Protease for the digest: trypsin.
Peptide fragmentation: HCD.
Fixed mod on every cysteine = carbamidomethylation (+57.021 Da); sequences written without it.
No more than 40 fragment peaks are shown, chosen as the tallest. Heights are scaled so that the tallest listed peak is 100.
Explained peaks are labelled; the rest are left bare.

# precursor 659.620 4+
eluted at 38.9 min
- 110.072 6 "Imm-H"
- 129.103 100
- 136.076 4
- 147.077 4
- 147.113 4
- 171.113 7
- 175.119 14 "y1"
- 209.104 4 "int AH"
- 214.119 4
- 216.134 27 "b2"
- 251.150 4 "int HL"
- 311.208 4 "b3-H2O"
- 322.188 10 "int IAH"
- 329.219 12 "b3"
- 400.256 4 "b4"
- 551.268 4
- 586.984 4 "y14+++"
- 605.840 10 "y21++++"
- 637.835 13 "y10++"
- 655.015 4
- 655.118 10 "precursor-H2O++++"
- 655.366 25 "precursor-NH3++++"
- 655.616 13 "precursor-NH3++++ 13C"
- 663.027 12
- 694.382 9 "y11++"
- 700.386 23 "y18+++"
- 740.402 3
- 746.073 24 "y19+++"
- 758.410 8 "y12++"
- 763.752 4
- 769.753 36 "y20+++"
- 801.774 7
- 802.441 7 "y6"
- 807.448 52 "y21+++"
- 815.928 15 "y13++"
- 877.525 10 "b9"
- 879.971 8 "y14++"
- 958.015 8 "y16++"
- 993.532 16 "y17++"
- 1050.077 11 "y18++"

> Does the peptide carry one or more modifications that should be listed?
The answer is no.

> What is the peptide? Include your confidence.
SKIAHLAGVKDQLTKENEELKQR, probability 99%